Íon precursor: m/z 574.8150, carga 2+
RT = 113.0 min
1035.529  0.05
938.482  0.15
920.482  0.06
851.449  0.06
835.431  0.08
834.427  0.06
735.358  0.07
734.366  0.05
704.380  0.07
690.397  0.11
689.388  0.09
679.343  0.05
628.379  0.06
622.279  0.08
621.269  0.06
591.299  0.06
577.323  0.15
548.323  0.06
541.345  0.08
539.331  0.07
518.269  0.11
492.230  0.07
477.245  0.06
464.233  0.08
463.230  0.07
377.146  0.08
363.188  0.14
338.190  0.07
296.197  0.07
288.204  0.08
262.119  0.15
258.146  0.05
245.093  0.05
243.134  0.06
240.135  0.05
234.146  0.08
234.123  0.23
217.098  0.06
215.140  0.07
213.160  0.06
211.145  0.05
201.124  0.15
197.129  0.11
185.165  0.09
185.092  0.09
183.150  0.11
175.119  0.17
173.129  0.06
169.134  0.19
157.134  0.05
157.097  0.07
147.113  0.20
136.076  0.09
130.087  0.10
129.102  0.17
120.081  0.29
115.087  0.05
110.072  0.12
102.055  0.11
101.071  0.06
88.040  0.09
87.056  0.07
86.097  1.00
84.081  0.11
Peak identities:
84.081	immonium K-NH3
86.097	immonium L/I
88.040	immonium D
102.055	immonium E
120.081	immonium F
129.102	y1-H2O
130.087	y1-NH3
147.113	y1
183.150	a2
211.145	b2
234.146	y2
363.188	y3
518.269	y9++
591.299	y5
704.380	y6
834.427	y7-NH3
851.449	y7
920.482	y8-H2O
938.482	y8
1035.529	y9
Peptide call: IPSFLIDESK
Estimated probability: 99%
Bonds covered: 8 of 9
Source protein: Beta-galactosidase (bgal-1, Q27526)
Protein's organism: Caenorhabditis elegans
Order not fixed by the main ion series: I6-D7

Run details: The study's record names Caenorhabditis elegans and Homo sapiens. Digestion was done with trypsin. Run on Q Exactive HF, fragmented with HCD.